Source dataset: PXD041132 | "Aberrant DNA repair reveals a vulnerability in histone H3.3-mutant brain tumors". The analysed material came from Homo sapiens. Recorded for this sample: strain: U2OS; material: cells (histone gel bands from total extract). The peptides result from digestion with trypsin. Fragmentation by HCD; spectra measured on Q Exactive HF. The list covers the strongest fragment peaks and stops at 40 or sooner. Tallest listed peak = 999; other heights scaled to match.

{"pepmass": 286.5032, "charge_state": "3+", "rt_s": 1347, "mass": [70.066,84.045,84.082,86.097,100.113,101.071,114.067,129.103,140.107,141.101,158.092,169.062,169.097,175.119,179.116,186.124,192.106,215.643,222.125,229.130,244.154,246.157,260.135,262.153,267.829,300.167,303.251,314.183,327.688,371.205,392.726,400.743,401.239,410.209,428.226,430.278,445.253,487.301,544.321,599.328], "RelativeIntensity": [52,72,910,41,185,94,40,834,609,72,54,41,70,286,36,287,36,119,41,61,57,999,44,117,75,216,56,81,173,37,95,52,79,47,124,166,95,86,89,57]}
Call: GKQGGK(+56.03)AR
Assignment confidence: 90%
Explained intensity: 55%
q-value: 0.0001
Explained peaks: 84.045 -> immonium Q-NH3, 84.082 -> immonium K-NH3, 101.071 -> immonium Q, 158.092 -> y1-NH3, 169.097 -> b2-NH3, 175.119 -> y1, 186.124 -> b2, 215.643 -> y3 2+, 229.130 -> y2-NH3, 244.154 -> y4 2+, 246.157 -> y2, 314.183 -> b3, 371.205 -> b4, 400.743 -> y7 2+, 428.226 -> b5, 430.278 -> y3, 487.301 -> y4, 544.321 -> y5